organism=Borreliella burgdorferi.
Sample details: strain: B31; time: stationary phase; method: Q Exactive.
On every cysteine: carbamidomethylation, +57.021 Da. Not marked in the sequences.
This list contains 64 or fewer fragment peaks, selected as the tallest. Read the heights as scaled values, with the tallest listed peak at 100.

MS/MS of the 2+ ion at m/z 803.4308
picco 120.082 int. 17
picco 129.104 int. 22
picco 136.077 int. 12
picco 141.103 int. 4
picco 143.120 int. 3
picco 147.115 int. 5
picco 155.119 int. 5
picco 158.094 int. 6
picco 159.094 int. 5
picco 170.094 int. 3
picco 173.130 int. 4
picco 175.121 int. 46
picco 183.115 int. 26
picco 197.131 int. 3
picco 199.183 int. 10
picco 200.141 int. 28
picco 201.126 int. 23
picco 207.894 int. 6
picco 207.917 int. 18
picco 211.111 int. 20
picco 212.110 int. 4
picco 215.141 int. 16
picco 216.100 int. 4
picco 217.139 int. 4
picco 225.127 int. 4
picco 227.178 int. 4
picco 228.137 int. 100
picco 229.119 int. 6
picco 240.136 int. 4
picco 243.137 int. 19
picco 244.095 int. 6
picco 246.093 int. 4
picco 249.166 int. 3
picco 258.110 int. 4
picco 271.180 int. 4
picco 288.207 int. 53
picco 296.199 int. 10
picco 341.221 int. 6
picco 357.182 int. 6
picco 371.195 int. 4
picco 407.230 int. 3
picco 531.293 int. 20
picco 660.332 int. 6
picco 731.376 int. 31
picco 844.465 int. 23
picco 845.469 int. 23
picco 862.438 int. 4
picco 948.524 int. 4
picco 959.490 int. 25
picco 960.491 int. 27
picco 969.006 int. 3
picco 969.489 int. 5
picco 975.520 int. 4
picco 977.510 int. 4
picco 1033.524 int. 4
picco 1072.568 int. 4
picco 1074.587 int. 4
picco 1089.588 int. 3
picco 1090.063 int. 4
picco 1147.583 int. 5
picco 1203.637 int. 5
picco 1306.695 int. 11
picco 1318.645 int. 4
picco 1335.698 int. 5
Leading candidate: unassigned
Neutral mass: 1604.847 Da